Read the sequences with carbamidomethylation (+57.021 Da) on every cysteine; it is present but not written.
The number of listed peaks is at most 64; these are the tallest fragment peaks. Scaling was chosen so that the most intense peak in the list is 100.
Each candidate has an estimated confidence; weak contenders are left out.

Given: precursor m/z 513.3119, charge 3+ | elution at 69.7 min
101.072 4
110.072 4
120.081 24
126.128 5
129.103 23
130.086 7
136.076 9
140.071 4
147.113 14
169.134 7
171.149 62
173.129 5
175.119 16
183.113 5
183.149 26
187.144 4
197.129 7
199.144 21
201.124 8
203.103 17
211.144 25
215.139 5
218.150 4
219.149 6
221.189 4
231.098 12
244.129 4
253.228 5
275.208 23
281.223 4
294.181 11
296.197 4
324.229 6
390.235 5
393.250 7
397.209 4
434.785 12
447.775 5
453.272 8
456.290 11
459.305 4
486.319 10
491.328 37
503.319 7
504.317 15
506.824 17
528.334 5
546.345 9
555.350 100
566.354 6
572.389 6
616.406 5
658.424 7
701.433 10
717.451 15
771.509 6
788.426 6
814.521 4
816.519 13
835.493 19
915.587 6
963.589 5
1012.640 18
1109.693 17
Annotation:
147.113  y1 +K
275.208  y2 +K
390.235  y3 +D
503.319  y4 +L
616.406  y5 +L
717.451  y6 +T
816.519  y7 +V
915.587  y8 +V
1012.640  y9 +P
506.824  y9++
1109.693  y10 +P
555.350  y10++
199.144  b2 +VV
129.103  y1-H2O
130.086  y1-NH3
546.345  y10-H2O++
171.149  a2
169.134  internal PV-CO
173.129  internal VT-CO
183.113  internal VT-H2O
187.144  internal TL-CO
197.129  internal PV
201.124  internal VT
203.103  internal TE-CO
215.139  internal TL
231.098  internal TE
244.129  internal DK
294.181  internal PPV
296.197  internal PVV
393.250  internal PPVV
Putative IDs: {"VVTEPPVVTLLDKK": "99%"}
Formula: C71H124N16O21; Error: +0.8 ppm; Explained intensity: 59%; Bond coverage: 11 of 13; Residues the ladder does not order: T3-E4

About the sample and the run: The sample material stems from Homo sapiens. Proteolysis was carried out with trypsin. Fragmentation | HCD.